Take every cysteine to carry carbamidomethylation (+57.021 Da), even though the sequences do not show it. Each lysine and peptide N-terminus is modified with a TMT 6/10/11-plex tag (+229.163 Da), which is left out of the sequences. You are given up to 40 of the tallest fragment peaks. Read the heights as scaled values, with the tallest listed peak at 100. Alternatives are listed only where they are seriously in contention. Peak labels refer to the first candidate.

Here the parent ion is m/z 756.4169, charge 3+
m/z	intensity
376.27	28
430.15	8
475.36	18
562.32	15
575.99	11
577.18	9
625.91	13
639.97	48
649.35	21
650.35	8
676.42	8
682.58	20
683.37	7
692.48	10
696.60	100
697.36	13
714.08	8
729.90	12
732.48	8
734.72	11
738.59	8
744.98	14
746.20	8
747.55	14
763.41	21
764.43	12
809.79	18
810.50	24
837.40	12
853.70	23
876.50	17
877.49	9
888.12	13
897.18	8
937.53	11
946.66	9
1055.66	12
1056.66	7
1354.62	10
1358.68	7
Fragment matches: 376.27 -> y1 +K, 475.36 -> y2 +V, 562.32 -> y3 +S, 649.35 -> y4 +S, 763.41 -> y5 +N, 876.50 -> y6 +I, 575.99 -> b8++, 639.97 -> b9++ +Q, 696.60 -> b10++ +L, 809.79 -> b12++ +IN, 853.70 -> b13++ +S, 897.18 -> b14++ +S, 946.66 -> b15++ +V, 888.12 -> b14-H2O++, 937.53 -> b15-H2O++, 732.48 -> a5, 650.35 -> y4 M+1, 764.43 -> y5 M+1, 877.49 -> y6 M+1
Peptide: RESGTTAW[+31.9898]QLINSSVK
Est. probability: 0.75
Next best: something else (0.25)

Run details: Taxonomy: Mus musculus. The digest was prepared with trypsin. The spectra come from Orbitrap Fusion Lumos, and fragmentation was by CID. Fragment tolerance: 0.5 m/z.